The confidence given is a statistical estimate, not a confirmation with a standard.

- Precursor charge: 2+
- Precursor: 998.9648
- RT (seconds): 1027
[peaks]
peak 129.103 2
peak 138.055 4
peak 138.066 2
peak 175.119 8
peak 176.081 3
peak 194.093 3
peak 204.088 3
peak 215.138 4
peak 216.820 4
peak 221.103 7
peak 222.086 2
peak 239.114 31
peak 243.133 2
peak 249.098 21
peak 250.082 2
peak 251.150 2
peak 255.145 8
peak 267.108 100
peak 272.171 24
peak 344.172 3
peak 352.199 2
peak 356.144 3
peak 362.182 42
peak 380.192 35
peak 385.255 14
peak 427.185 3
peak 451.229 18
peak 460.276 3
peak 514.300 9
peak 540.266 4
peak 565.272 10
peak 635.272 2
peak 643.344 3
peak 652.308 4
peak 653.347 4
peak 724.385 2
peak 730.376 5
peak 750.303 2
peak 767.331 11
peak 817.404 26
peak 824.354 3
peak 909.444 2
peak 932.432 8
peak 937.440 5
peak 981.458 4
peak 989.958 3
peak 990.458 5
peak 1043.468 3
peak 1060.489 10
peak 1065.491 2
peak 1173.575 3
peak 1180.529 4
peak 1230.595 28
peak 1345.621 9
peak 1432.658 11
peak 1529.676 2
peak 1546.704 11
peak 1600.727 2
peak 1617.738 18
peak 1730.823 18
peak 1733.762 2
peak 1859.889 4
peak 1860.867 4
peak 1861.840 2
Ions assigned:
175.119,y1
215.138,internal EI-CO
239.114,a2
243.133,internal EI
249.098,b2-H2O
255.145,y2-NH3
267.108,b2
272.171,y2
352.199,a3
362.182,b3-H2O
380.192,b3
385.255,y3
451.229,b4
514.300,y4
565.272,b5
635.272,b6-NH3
643.344,y5
652.308,b6
730.376,y6
750.303,b7-NH3
767.331,b7
817.404,y7
824.354,b8
909.444,a9
932.432,y8
937.440,b9
989.958,prec-H2O(2+)
990.458,prec-NH3(2+)
1043.468,y9-NH3
1060.489,y9
1065.491,b10
1173.575,y10
1180.529,b11
1230.595,y11
1345.621,y12
1432.658,y13
1529.676,y14-NH3
1546.704,y14
1617.738,y15
1730.823,y16
Assignment: HEIANSDGLQDSSEELPR [secure]
Molecular formula: C81H129N25O34 | Error: +0.8 ppm | Cleavages seen: 16 of 17 | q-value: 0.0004 | Protein: Nibrin (Nbn, Q9R207) | Position in protein: 633-650 | Neutral mass: 1995.915 Da | Stretches of unproven order: H1-E2

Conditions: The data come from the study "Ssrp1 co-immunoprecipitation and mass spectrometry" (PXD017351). Organism: Mus musculus. Experimental condition: strain: E14 embryonic stem cells; material: cells; treatment: bait: 3HA-Ssrp1; extract: anti-HA immunoprecipitation. The proteins were cleaved with trypsin. Setup: Q Exactive, HCD.